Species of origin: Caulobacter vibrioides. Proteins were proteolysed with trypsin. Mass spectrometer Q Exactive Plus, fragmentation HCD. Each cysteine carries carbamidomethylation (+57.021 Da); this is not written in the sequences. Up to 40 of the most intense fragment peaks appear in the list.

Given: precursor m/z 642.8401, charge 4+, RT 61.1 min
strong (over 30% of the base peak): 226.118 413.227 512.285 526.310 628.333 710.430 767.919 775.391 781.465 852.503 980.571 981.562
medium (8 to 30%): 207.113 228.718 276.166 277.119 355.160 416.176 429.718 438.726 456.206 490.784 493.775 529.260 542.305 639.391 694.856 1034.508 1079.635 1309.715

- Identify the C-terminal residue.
  Arginine, written R.

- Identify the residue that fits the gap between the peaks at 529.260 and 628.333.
  Observed difference: 99.073. Matching residue: valine (V). Residue mass: 99.068.

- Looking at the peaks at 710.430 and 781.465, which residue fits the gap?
  The separation is 71.035, consistent with alanine (A) at residue mass 71.037.

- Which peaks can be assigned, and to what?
  - 207.113: y3++
- 226.118: b2-H2O
- 276.166: y2
- 355.160: internal PQE
- 413.227: y3
- 416.176: b4
- 429.718: b8-H2O++
- 438.726: b8++
- 456.206: internal PQET
- 490.784: y10++
- 512.285: y15+++
- 526.310: y4
- 529.260: b5
- 628.333: b6
- 639.391: y5
- 710.430: y6
- 767.919: y15++
- 775.391: b7
- 781.465: y7
- 852.503: y8
- 980.571: y10
- 1034.508: b10
- 1079.635: y11
- 1309.715: y13

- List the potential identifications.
  DKGDLVFTASPQETVGAAAALLHTR [confident, 99%]

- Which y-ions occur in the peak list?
  y2, y3, y4, y5, y6, y7, y8, y10, y11, y13 and y15.

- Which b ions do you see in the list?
  b4, b5, b6, b7, b8 and b10.

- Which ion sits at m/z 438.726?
  Peak at m/z 438.726, assigned b8++: the first 8 residues (DKGDLVFT), charge 2+.

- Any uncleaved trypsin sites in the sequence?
  The peptide has 1, after K2.